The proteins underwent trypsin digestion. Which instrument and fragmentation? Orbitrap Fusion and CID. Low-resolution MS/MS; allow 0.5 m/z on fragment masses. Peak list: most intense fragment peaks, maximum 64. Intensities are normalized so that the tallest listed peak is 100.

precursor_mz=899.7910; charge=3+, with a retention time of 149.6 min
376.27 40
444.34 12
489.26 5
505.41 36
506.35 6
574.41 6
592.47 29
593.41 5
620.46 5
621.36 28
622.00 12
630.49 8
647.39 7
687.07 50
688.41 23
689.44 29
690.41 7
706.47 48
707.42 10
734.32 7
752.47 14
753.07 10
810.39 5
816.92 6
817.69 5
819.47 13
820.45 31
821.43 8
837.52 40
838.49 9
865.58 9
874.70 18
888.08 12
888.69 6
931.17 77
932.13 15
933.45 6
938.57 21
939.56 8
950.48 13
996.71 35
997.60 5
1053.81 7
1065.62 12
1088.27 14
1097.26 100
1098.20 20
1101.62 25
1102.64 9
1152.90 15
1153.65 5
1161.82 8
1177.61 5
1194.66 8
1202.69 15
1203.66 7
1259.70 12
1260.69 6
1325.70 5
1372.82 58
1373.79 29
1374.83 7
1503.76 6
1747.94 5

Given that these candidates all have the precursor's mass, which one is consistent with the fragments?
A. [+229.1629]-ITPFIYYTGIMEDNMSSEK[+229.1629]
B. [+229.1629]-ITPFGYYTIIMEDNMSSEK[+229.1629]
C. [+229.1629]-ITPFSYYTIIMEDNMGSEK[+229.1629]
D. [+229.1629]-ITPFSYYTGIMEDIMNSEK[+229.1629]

Answer: D, [+229.1629]-ITPFSYYTGIMEDIMNSEK[+229.1629]. Per candidate, the matched b and y ions number 8 for A, 8 for B, 9 for C and 19 for D.

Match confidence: firm, 99%
Peaks accounted for: 376.27 is y1, 444.34 is b2, 505.41 is y2, 506.35 is y2 13C, 574.41 is y3-H2O, 592.47 is y3, 593.41 is y3 13C, 621.36 is b9-H2O++, 630.49 is b9++, 687.07 is b10++, 688.41 is b4 or y4-H2O, 689.44 is y4-NH3, 690.41 is y4-NH3 13C, 706.47 is y4, 707.42 is y4 13C, 752.47 is b11++, 816.92 is b12++, 819.47 is y5-H2O, 820.45 is y5-NH3, 821.43 is y5-NH3 13C, 837.52 is y5, 838.49 is y5 13C, 865.58 is b13-H2O++, 874.70 is b13++, 931.17 is b14++, 938.57 is b6, 939.56 is b6 13C, 950.48 is y6, 996.71 is b15++, 1053.81 is b16++, 1065.62 is y7, 1088.27 is b17-H2O++, 1097.26 is b17++, 1101.62 is b7, 1102.64 is b7 13C, 1161.82 is b18++, 1177.61 is y8-NH3, 1194.66 is y8, 1202.69 is b8, 1203.66 is b8 13C, 1259.70 is b9, 1260.69 is b9 13C, 1325.70 is y9, 1372.82 is b10, 1373.79 is b10 13C, 1503.76 is b11, 1747.94 is b13